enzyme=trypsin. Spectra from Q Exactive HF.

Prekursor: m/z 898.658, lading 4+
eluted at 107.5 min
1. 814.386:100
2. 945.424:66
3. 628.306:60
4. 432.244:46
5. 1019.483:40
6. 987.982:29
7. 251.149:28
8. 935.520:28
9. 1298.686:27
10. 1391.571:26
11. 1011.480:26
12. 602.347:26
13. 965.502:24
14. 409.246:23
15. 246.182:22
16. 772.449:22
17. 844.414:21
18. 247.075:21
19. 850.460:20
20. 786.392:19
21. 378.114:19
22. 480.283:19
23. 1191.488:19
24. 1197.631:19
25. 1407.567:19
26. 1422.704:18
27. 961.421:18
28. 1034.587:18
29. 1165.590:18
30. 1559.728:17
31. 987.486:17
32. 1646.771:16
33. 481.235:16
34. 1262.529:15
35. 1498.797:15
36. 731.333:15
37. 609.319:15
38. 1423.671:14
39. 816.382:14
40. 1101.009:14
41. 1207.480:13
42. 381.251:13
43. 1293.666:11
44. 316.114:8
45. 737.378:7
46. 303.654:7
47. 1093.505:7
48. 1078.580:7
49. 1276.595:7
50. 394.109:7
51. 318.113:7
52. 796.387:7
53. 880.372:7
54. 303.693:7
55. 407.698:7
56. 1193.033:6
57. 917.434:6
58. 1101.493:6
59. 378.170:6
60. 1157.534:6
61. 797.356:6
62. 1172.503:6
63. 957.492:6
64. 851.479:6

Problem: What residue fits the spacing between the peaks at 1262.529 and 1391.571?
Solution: The residue mass of glutamate (E) is 129.043, which matches the gap of 129.042.

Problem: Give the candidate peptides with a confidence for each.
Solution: HLTEFWMMDAEYPFM[Oxidation]SHEQSLDLQEAYVK
Posterior probability: 90%

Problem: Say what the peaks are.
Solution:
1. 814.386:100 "b6"
2. 945.424:66 "b7"
3. 628.306:60 "b5"
4. 432.244:46 "?"
5. 1019.483:40 "y17 2+"
6. 987.982:29 "y17-CH4SO 2+ M+1"
7. 251.149:28 "b2"
8. 935.520:28 "?"
9. 1298.686:27 "?"
10. 1391.571:26 "b11"
11. 1011.480:26 "?"
12. 602.347:26 "?"
13. 965.502:24 "y8"
14. 409.246:23 "y3"
15. 246.182:22 "y2"
16. 772.449:22 "?"
17. 844.414:21 "?"
18. 247.075:21 "internal-MD"
19. 850.460:20 "y7"
20. 786.392:19 "a6"
21. 378.114:19 "internal-MMD"
22. 480.283:19 "y4"
23. 1191.488:19 "b9"
24. 1197.631:19 "?"
25. 1407.567:19 "?"
26. 1422.704:18 "y12"
27. 961.421:18 "?"
28. 1034.587:18 "?"
29. 1165.590:18 "y10"
30. 1559.728:17 "?"
31. 987.486:17 "y17-CH4SO 2+"
32. 1646.771:16 "y14"
33. 481.235:16 "b4"
34. 1262.529:15 "b10"
35. 1498.797:15 "?"
36. 731.333:15 "?"
37. 609.319:15 "y5"
38. 1423.671:14 "?"
39. 816.382:14 "?"
40. 1101.009:14 "y18 2+"
41. 1207.480:13 "?"
42. 381.251:13 "?"
43. 1293.666:11 "y11"
44. 316.114:8 "internal-DAE"
45. 737.378:7 "y6"
46. 303.654:7 "?"
47. 1093.505:7 "?"
48. 1078.580:7 "y9"
49. 1276.595:7 "?"
50. 394.109:7 "?"
51. 318.113:7 "internal-MDA"
52. 796.387:7 "b6-H2O"
53. 880.372:7 "?"
54. 303.693:7 "?"
55. 407.698:7 "b6 2+"
56. 1193.033:6 "?"
57. 917.434:6 "a7"
58. 1101.493:6 "?"
59. 378.170:6 "?"
60. 1157.534:6 "?"
61. 797.356:6 "?"
62. 1172.503:6 "?"
63. 957.492:6 "?"
64. 851.479:6 "?"

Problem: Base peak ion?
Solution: m/z 814.386 represents b6, namely the first 6 residues (HLTEFW), charge 1+.